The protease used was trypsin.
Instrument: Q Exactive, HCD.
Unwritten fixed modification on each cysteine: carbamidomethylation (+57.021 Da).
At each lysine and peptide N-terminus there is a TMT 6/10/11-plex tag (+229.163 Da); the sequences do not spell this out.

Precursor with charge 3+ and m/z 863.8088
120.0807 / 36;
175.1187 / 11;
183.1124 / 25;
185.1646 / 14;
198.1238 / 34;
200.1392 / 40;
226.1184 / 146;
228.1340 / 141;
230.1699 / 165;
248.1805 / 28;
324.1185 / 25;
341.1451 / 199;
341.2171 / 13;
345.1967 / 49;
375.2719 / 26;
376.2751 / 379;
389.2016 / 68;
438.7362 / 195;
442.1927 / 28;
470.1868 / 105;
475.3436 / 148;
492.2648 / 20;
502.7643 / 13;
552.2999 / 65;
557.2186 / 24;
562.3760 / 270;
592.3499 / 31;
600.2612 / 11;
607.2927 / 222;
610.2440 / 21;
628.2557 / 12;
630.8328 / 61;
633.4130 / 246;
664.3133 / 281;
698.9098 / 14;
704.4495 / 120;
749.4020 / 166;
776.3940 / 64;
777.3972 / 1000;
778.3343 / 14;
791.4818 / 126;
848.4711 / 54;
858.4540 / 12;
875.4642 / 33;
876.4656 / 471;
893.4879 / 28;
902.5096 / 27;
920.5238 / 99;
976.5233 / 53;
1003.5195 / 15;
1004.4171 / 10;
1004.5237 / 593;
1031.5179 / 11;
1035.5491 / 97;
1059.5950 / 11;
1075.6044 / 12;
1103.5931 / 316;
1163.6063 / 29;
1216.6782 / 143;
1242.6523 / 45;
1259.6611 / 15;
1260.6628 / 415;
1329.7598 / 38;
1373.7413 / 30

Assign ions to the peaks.
mz,ion
120.0807,imm. F
198.1238,internal-PQ-CO
200.1392,internal-VQ-CO
226.1184,internal-PQ
228.1340,internal-VQ
230.1699,cleaved tag
341.1451,internal-PQD
341.2171,internal-LVQ
345.1967,b1+
376.2751,y1+
470.1868,internal-PQDE
475.3436,y2+
492.2648,b2+
557.2186,internal-PQDES
562.3760,y3+
607.2927,b3+
628.2557,internal-PQDESA
630.8328,y10++
633.4130,y4+
664.3133,b4+
704.4495,y5+
749.4020,a5+
777.3972,b5+
791.4818,y6+
848.4711,y14-H2O++
858.4540,b6-H2O+
876.4656,b6+
902.5096,y7-H2O+
920.5238,y7+
976.5233,a7+
1004.5237,b7+
1035.5491,y8+
1075.6044,a8+
1103.5931,b8+
1163.6063,y9+
1216.6782,b9+
1242.6523,y10-H2O+
1260.6628,y10+
1329.7598,b10+
1373.7413,y11+

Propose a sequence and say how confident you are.
DFDGLVQVIIPQDESAASVK [99%]

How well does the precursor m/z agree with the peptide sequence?
The deviation from the calculated m/z of 863.8107 is -2.2 ppm.

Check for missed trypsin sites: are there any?
It has none.

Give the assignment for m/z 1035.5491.
Ion y8+ is the peak at m/z 1035.5491: the last 8 residues (DESAASVK), charge 1+.

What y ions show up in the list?
y1, y2, y3, y4, y5, y6, y7, y8, y9, y10 and y11.